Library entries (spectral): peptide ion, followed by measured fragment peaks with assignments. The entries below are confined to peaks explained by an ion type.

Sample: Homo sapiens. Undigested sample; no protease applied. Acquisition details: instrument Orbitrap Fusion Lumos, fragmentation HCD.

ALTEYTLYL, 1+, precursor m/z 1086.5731
m/z = 136.08 | y = 42 | label = imm. Y
m/z = 157.13 | y = 15 | label = a2
m/z = 185.13 | y = 39 | label = b2
m/z = 286.18 | y = 59 | label = b3
m/z = 295.17 | y = 37 | label = y2
m/z = 326.17 | y = 26 | label = LTE-18 internal
m/z = 344.18 | y = 16 | label = LTE internal
m/z = 360.19 | y = 49 | label = YTL-18 internal
m/z = 376.15 | y = 64 | label = TEY-18 internal
m/z = 378.20 | y = 28 | label = YTL internal
m/z = 394.16 | y = 71 | label = TEY internal
m/z = 397.21 | y = 69 | label = b4-18
m/z = 415.22 | y = 38 | label = b4
m/z = 495.21 | y = 19 | label = TEYT internal
m/z = 507.25 | y = 15 | label = LTEY internal
m/z = 560.27 | y = 33 | label = b5-18
m/z = 661.32 | y = 100 | label = b6-18
m/z = 679.33 | y = 22 | label = b6
m/z = 774.40 | y = 25 | label = b7-18
m/z = 792.42 | y = 15 | label = b7
P(correct): 99%

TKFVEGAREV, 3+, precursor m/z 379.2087
m/z = 120.08 | y = 39 | label = imm. F
m/z = 129.07 | y = 3 | label = GA internal
m/z = 212.14 | y = 5 | label = b2-18
m/z = 219.15 | y = 12 | label = FV-28 internal
m/z = 229.12 | y = 6 | label = y2-18
m/z = 230.15 | y = 17 | label = b2
m/z = 247.14 | y = 4 | label = FV internal
m/z = 285.17 | y = 6 | label = GAR internal
m/z = 359.21 | y = 11 | label = b3-18
m/z = 375.24 | y = 5 | label = KFV internal
m/z = 377.22 | y = 20 | label = b3
m/z = 385.22 | y = 4 | label = y3-18
m/z = 386.21 | y = 6 | label = y3-17
m/z = 403.23 | y = 23 | label = y3
m/z = 414.21 | y = 6 | label = EGAR internal
m/z = 474.27 | y = 14 | label = y4
m/z = 476.29 | y = 13 | label = b4
m/z = 531.29 | y = 100 | label = y5
m/z = 642.32 | y = 34 | label = y6-18
m/z = 660.33 | y = 22 | label = y6
m/z = 759.40 | y = 5 | label = y7
m/z = 888.46 | y = 4 | label = y8-18
m/z = 906.47 | y = 5 | label = y8
P(correct): 99%

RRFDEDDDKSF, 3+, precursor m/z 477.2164
m/z = 120.08 | y = 39 | label = imm. F
m/z = 166.09 | y = 39 | label = y1
m/z = 235.11 | y = 9 | label = y2-18
m/z = 253.12 | y = 28 | label = y2
m/z = 288.16 | y = 49 | label = b4^2
m/z = 410.19 | y = 39 | label = b6^2
m/z = 460.28 | y = 7 | label = b3
m/z = 467.70 | y = 61 | label = b7^2
m/z = 471.21 | y = 9 | label = prec-18^3
m/z = 471.54 | y = 11 | label = prec-17^3
m/z = 525.22 | y = 100 | label = b8^2
m/z = 558.28 | y = 7 | label = b4-17
m/z = 589.27 | y = 50 | label = b9^2
m/z = 623.77 | y = 6 | label = b10-18^2
m/z = 1032.40 | y = 6 | label = b8-17
P(correct): 99%

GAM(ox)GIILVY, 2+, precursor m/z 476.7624
m/z = 136.08 | y = 40 | label = imm. Y
m/z = 182.08 | y = 100 | label = y1
m/z = 276.10 | y = 8 | label = b3
m/z = 281.15 | y = 20 | label = y2
m/z = 318.15 | y = 12 | label = M(ox)GI internal
m/z = 333.12 | y = 10 | label = b4
m/z = 382.21 | y = 8 | label = b5-64
m/z = 389.19 | y = 5 | label = AM(ox)GI internal
m/z = 418.21 | y = 20 | label = a5
m/z = 431.23 | y = 8 | label = M(ox)GII internal
m/z = 446.21 | y = 31 | label = b5
m/z = 495.29 | y = 16 | label = b6-64
m/z = 531.30 | y = 23 | label = a6
m/z = 541.28 | y = 5 | label = b6-18
m/z = 559.29 | y = 50 | label = b6
m/z = 608.38 | y = 13 | label = b7-64
m/z = 644.38 | y = 15 | label = a7
m/z = 654.37 | y = 5 | label = b7-18
m/z = 672.37 | y = 20 | label = b7
P(correct): 99%

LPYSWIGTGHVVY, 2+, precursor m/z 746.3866
m/z = 110.07 | y = 31 | label = imm. H
m/z = 136.08 | y = 46 | label = imm. Y
m/z = 182.08 | y = 14 | label = y1
m/z = 183.15 | y = 22 | label = a2
m/z = 211.14 | y = 26 | label = b2
m/z = 338.17 | y = 30 | label = y6^2
m/z = 348.16 | y = 11 | label = PYS internal
m/z = 556.78 | y = 100 | label = b10^2
m/z = 606.31 | y = 21 | label = b11^2
m/z = 606.82 | y = 26 | label = b11^2 M+1
m/z = 732.37 | y = 24 | label = y7
m/z = 845.45 | y = 27 | label = y8
m/z = 957.49 | y = 14 | label = b9-18
m/z = 1031.52 | y = 15 | label = y9
m/z = 1100.55 | y = 19 | label = y10-18
m/z = 1112.55 | y = 25 | label = b10
m/z = 1118.57 | y = 21 | label = y10
m/z = 1281.63 | y = 17 | label = y11
P(correct): 99%